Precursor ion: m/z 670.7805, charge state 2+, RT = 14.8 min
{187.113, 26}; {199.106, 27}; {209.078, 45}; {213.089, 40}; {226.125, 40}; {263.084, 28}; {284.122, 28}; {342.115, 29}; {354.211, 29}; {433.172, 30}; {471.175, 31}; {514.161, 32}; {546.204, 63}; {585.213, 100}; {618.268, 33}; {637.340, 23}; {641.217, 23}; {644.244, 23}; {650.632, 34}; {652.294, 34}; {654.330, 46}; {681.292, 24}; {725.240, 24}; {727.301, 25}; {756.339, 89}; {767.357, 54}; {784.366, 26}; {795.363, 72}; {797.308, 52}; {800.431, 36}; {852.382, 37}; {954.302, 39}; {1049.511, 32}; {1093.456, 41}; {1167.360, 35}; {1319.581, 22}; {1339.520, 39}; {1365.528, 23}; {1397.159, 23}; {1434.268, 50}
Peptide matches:
#1 NPEDEPLGPEDE, probable, 90%
Modifications: none; Chemical formula: C55H81N13O26; Theoretical neutral mass: 1339.5416 Da; Bonds covered: 4 of 11; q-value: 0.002; Protein: B-lymphocyte antigen CD19 (CD19, P15391); Species: Homo sapiens; Measured neutral mass: 1339.546 Da
Ion assignments:
263.084	y2
284.122	int. GPE
471.175	y4-H2O
546.204	y5
585.213	b5
756.339	y7
767.357	a7
795.363	b7
852.382	b8

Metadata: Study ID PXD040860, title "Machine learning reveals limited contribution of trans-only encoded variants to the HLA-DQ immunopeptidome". The sample was sourced from Homo sapiens. Sample conditions: run type: fraction series; strain: IHW09031; material: HLA-homozygous B lymphoblastoid cells; medium: RPMI with 15% fetal bovine serum and sodium pyruvate; extract: HLA-DQ-bound peptides (SPVL3 antibody affinity eluate); fraction: RP-HPLC fraction 17. The analysis was done without digesting the sample with a protease. Instrument for these spectra: TripleTOF 5600.